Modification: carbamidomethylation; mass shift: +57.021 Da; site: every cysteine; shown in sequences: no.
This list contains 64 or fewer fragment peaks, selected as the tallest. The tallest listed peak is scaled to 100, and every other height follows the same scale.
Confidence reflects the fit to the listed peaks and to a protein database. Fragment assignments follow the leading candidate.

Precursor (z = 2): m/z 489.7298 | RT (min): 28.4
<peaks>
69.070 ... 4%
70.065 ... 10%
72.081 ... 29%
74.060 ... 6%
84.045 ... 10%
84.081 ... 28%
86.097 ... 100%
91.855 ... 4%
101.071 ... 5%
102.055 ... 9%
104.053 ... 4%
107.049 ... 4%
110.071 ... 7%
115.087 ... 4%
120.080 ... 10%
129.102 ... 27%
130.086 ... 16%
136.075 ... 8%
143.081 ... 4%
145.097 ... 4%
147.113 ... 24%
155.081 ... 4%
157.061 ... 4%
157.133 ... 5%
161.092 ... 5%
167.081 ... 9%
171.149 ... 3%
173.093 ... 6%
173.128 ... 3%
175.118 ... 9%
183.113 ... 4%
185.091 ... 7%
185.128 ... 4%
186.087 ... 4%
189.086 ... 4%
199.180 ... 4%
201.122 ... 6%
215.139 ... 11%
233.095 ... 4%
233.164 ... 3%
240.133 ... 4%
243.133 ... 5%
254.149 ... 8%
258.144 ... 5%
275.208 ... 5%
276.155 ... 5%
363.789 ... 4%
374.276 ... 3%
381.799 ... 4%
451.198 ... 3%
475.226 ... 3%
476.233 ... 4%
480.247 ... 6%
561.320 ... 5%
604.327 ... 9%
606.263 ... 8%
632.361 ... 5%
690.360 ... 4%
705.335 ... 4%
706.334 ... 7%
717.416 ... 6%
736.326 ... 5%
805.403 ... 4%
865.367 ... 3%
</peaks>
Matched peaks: y1 +K at 147.113, y4 +CSG at 451.198, y7 +DGI at 736.326, y8 +E at 865.367, b2 +IE at 243.133, y1-18 at 129.102, y1-17 at 130.086, a2 at 215.139, E-18 immonium at 84.045, K-17 immonium at 84.081, L/I immonium at 86.097, E immonium at 102.055
Sequence: IEDGICSGK
Estimated confidence: secure, 98%
Could also be: none close
Elemental formula: C39H67N11O16S; Monoisotopic mass: 977.4488 Da; Matched intensity: 45%; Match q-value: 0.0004; Protein: Ribosome biogenesis protein SSF2 (SSF2, Q12153); Location: 342-350; Order taken from the database: D3-I5, C6-G8

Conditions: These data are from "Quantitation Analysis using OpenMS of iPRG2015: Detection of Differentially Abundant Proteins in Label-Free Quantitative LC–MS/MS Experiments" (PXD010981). Species: Saccharomyces cerevisiae. Sample details: strain: S288c (ATCC 204508); material: tryptic digest of whole cells with spiked-in protein digests; spike-in mixture: sample 1. The protease here was trypsin. Recorded with HCD fragmentation (instrument: Q Exactive).